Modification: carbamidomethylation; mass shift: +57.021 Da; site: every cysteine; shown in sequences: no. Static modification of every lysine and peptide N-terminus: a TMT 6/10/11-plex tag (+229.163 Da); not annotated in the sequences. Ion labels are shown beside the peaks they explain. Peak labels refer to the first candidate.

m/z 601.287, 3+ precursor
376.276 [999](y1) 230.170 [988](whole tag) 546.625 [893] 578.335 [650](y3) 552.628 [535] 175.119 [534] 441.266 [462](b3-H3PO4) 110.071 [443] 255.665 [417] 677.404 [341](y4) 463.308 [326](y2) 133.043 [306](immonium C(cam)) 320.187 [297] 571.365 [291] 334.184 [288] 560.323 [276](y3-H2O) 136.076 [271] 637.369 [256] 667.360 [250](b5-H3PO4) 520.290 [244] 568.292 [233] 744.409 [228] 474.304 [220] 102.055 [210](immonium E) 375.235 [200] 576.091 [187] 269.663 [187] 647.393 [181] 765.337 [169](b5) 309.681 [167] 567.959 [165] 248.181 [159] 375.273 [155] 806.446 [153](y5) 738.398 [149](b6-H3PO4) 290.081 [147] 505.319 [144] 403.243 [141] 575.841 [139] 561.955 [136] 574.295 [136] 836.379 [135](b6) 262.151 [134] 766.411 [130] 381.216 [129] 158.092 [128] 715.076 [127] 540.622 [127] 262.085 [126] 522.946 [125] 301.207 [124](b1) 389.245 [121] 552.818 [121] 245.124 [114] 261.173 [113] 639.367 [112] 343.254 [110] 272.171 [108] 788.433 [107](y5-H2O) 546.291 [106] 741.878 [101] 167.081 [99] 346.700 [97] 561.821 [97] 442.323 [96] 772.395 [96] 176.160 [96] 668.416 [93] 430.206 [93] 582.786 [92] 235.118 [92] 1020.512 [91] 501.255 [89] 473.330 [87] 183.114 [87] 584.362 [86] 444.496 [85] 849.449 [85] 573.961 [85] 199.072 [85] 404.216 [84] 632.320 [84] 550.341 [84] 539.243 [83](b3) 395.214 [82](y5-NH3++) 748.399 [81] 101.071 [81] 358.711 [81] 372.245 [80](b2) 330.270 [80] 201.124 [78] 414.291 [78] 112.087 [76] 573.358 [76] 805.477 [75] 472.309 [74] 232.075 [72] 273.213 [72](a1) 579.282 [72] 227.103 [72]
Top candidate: AAS[Phospho]PEACEVDSK
Confidence: 0.99
Also possible: none in contention
Calculated mass: 1800.8371 Da
Share of listed intensity explained: 32%
Bonds covered: 10 of 11
Neutral mass: 1800.839 Da

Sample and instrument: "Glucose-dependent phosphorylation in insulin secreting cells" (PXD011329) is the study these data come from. Sample species: Rattus norvegicus. Conditions of this sample: strain: INS-1E; material: cell lysate; medium: Krebs-Ringer bicarbonate HEPES buffer; extract: TiO2 phosphopeptide-enriched; multiplexed conditions: high glucose 16.7 mM and low glucose 2.5 mM at 5, 30 and 60 min. The protein sample was treated with trypsin for digestion. For these measurements the instrument was LTQ Orbitrap Elite.